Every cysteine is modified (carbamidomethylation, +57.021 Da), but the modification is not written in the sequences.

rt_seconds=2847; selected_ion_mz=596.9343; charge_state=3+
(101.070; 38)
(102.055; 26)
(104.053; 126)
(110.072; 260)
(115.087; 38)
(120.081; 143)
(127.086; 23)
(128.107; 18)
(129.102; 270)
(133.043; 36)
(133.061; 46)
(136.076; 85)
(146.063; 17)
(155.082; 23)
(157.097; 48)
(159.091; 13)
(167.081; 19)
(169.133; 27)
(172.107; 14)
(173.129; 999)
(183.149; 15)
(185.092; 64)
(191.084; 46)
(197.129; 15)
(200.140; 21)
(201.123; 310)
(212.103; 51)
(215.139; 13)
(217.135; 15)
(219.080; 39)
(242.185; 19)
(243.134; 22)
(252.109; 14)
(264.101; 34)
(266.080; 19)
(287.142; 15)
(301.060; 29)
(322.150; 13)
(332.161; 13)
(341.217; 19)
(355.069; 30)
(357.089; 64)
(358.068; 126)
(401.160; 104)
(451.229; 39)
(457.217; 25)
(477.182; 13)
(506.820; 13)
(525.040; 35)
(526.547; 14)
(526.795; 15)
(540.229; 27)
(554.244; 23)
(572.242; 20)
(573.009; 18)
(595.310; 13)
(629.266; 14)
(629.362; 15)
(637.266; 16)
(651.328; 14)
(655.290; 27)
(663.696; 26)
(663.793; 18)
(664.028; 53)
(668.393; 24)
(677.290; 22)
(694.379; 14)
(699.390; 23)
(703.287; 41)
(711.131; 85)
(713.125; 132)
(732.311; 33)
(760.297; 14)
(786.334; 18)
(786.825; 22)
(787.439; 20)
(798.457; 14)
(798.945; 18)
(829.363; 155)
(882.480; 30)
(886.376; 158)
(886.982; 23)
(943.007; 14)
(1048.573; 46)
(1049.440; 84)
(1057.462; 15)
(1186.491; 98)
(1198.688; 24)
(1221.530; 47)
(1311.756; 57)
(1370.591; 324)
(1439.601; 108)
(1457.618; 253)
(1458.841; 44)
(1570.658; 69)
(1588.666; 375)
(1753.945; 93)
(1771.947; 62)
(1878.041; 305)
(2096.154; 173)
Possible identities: {"SLMSPSHYGPPSFHNM": "99%"}
PTMs: none
Precursor mass error: +2.9 ppm
Matched intensity: 60%
Protein's organism: Mus musculus
Order not shown by the fragments: S1-L2, P11-F13, N15-M16
Labelled peaks: 104.05 (Imm-M); 110.07 (Imm-H); 120.08 (Imm-F); 127.09 (int GP-CO); 136.08 (Imm-Y); 155.08 (int GP); 157.10 (int SP-CO); 167.08 (int SP-H2O); 173.13 (a2); 185.09 (int SP); 191.08 (int MS-CO); 201.12 (b2); 219.08 (int MS); 252.11 (int HN); 264.10 (y2); 322.15 (int PSH); 332.16 (b3); 401.16 (y3); 637.27 (y11^2+); 677.29 (y12-NH3^2+); 732.31 (y6); 786.33 (y14-NH3^2+); 829.36 (y7); 886.38 (y8); 1049.44 (y9); 1057.46 (b10); 1186.49 (y10); 1370.59 (y12); 1439.60 (y13-H2O); 1457.62 (y13); 1570.66 (y14-H2O); 1588.67 (y14)

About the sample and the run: The sample was taken from Mus musculus. The peptides were measured without protease digestion. Measured on Q Exactive.